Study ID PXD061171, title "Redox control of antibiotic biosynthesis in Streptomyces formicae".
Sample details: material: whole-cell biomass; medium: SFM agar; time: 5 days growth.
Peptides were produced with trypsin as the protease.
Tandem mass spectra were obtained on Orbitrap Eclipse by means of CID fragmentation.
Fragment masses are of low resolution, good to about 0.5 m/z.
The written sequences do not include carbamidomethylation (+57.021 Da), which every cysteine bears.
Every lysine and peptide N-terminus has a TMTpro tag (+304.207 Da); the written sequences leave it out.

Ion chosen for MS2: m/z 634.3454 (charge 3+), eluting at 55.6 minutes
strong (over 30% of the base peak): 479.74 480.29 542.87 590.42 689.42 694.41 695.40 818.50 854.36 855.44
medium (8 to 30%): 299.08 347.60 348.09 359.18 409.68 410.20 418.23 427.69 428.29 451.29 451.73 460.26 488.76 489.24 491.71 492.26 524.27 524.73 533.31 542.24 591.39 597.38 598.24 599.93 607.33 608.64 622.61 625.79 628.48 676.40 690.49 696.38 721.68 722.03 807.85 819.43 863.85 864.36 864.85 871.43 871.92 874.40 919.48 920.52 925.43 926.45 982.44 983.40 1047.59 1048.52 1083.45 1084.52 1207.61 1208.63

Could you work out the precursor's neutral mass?
M = (m/z − 1.00728) × 3 = 1900.014 Da.

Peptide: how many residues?
15 amino acid residues.

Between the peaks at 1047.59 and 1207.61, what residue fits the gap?
The difference is 160.02, which corresponds to cysteine (C) with carbamidomethylation, residue mass 160.03.

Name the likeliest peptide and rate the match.
1. ITAVETGACPHTAIR 99%

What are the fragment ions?
694.41 → y6
479.74 → b7-18^2
590.42 → b3
818.50 → b5
689.42 → b4
854.36 → y7
542.24 → y10^2
460.26 → y4
819.43 → b5 isotope
591.39 → b3 isotope
1047.59 → b8
628.48 → p-18^3
524.27 → b8^2
597.38 → y5
982.44 → y9
919.48 → b6
690.49 → b4 isotope
1207.61 → b9
488.76 → b7^2
491.71 → y9^2
1208.63 → b9 isotope
418.23 → b1
925.43 → y8
427.69 → y7^2
1083.45 → y10
359.18 → y3
920.52 → b6 isotope
676.40 → y6-18
721.68 → b11^2

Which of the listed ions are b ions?
b1, b3, b4, b5, b6, b7, b8, b9 and b11.

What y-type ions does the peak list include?
y3, y4, y5, y6, y7, y8, y9 and y10.